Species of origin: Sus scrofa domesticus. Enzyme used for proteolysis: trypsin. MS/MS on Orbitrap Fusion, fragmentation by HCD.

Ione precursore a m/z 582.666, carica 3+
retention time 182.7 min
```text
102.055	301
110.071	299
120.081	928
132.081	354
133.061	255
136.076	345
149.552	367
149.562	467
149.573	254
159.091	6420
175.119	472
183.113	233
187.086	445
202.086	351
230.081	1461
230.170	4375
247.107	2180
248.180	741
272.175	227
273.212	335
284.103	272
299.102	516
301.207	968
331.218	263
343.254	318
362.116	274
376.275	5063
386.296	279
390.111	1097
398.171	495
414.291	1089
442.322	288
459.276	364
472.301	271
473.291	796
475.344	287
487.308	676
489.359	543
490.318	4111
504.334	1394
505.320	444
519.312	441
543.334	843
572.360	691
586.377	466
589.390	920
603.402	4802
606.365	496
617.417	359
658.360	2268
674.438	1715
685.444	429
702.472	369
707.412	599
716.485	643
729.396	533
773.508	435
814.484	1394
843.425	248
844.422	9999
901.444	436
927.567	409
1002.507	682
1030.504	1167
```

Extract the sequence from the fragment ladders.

With m/z 582.666 and charge 3+, the precursor has a neutral mass of 1744.976 Da.

From a start of water plus a proton (19.018), the y ions read from the C-terminal end:
y1 376.275: +357.257 = K(+229.16)
y2 490.318: +114.043 = N
y3 603.402: +113.084 = L/I
y4 716.485: +113.083 = L/I
From the last y ion to the whole peptide (MH+): 1029.50 = residues left unassigned

b-ion ladder, read starting at the N-terminus, from a single proton (1.007):
b1 301.207: +300.200 = A with the terminal +229.16
b2 414.291: +113.084 = L/I
b3 543.334: +129.043 = E
b4 658.360: +115.026 = D
b5 729.396: +71.036 = A
b6 844.422: +115.026 = D
b7 1030.504: +186.082 = W

So the match is (tmt)-AIEDADWILNK(tmt), and its mass works out to 1744.977 Da. These steps cannot tell L from I.

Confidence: 0.99
Fragment assignments: 844.422 b6, 159.091 imm W, 376.275 y1, 603.402 y3, 230.170 whole tag, 490.318 y2, 658.360 b4, 1030.504 b7, 414.291 b2, 301.207 b1, 543.334 b3, 473.291 y2-NH3, 1002.507 a7, 716.485 y4, 729.396 b5, 586.377 y3-NH3, 273.212 a1, 102.055 imm E, 386.296 a2